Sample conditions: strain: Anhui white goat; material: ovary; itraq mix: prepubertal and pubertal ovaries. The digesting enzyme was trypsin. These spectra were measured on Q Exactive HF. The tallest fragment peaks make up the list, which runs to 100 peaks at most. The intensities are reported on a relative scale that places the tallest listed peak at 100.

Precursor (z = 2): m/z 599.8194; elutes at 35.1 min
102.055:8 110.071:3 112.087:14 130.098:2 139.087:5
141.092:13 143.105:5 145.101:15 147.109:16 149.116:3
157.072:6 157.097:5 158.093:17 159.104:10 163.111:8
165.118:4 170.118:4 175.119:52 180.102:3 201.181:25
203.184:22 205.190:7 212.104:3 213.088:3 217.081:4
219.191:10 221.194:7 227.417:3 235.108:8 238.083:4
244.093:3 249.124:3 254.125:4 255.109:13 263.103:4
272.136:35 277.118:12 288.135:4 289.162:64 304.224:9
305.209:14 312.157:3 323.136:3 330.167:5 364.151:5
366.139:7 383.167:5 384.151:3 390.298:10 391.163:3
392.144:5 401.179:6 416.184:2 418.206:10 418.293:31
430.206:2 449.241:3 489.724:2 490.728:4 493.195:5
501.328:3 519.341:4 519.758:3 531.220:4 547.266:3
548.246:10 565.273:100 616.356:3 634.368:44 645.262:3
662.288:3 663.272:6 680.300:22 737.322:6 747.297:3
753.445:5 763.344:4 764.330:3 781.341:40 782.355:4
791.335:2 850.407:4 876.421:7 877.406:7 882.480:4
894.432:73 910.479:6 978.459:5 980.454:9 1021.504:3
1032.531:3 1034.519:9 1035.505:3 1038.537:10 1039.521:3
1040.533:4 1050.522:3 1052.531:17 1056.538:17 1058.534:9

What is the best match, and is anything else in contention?
[+304.2054]-ITDFENR (very high, 99%)

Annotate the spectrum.
102.055 = imm E, 112.087 = imm R-NH3, 158.093 = y1-NH3, 175.119 = y1, 217.081 = internal TD, 235.108 = internal DF-CO, 244.093 = internal EN, 249.124 = internal FE-CO, 263.103 = internal DF, 272.136 = y2-NH3, 277.118 = internal FE, 289.162 = y2, 364.151 = internal TDF, 390.298 = a1, 391.163 = internal FEN, 392.144 = internal DFE, 401.179 = y3-NH3, 418.206 = y3, 418.293 = b1, 493.195 = internal TDFE, 501.328 = b2-H2O, 519.341 = b2, 547.266 = y4-H2O, 548.246 = y4-NH3, 565.273 = y4, 616.356 = b3-H2O, 634.368 = b3, 662.288 = y5-H2O, 663.272 = y5-NH3, 680.300 = y5, 763.344 = y6-H2O, 764.330 = y6-NH3, 781.341 = y6, 882.480 = a5, 910.479 = b5